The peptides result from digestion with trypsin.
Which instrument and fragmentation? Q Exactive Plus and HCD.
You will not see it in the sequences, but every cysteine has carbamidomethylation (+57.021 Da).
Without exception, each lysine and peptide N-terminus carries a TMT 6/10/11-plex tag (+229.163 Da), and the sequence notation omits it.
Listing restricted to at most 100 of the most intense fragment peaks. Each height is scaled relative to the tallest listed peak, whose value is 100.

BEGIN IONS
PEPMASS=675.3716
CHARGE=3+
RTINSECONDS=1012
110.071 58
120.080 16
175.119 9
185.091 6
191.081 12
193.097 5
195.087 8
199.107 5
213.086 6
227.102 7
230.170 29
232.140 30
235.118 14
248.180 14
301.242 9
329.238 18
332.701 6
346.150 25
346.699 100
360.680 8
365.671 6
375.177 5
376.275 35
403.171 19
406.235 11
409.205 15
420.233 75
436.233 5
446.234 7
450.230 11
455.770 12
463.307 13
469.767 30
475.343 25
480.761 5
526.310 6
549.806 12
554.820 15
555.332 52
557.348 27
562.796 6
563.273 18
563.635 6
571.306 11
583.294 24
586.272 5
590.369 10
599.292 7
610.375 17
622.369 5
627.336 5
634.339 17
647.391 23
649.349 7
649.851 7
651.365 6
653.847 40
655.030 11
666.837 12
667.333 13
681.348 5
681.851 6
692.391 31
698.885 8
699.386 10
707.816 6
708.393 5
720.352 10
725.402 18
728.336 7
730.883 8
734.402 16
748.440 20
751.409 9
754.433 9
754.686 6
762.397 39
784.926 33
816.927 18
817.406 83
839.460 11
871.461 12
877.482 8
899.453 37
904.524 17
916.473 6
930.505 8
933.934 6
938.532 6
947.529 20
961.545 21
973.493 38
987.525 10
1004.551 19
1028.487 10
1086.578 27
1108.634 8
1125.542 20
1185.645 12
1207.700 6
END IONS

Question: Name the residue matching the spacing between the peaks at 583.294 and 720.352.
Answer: Gap 137.058: histidine (H), residue mass 137.059.

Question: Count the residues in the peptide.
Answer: 16 residues.

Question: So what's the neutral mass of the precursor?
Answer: Evaluating 3 × (m/z − 1.00728) gives 2023.093 Da.

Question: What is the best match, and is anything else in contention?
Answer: VPEHFVIGVPHHVDGR (prob. 99%)

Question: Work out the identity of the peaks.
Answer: 346.70 (b4++); 817.41 (y7+); 420.23 (b5++); 110.07 (imm(H)); 555.33 (b3+); 973.49 (y9+); 899.45 (y8-NH3+); 692.39 (b4+); 232.14 (y2+); 469.77 (b6++); 230.17 (cleaved tag); 1086.58 (y10+); 583.29 (y5+); 329.24 (b1+); 120.08 (imm(F)); 409.21 (y7++); 554.82 (b8++); 235.12 (int PH); 1185.65 (y11+); 450.23 (y8-NH3++); 839.46 (b5+); 720.35 (y6+); 175.12 (y1+); 301.24 (a1+); 1108.63 (b8+); 360.68 (y6++); 446.23 (y4+); 227.10 (int PE); 916.47 (y8+); 938.53 (b6+); 1207.70 (b9+); 526.31 (b7++); 586.27 (int PHHVD); 199.11 (int PE-CO)

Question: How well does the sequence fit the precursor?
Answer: The expected m/z is 675.3724, making the error -1.2 ppm.

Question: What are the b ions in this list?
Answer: b1, b3, b4, b5, b6, b7, b8 and b9.

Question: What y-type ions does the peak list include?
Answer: y1, y2, y4, y5, y6, y7, y8, y9, y10 and y11.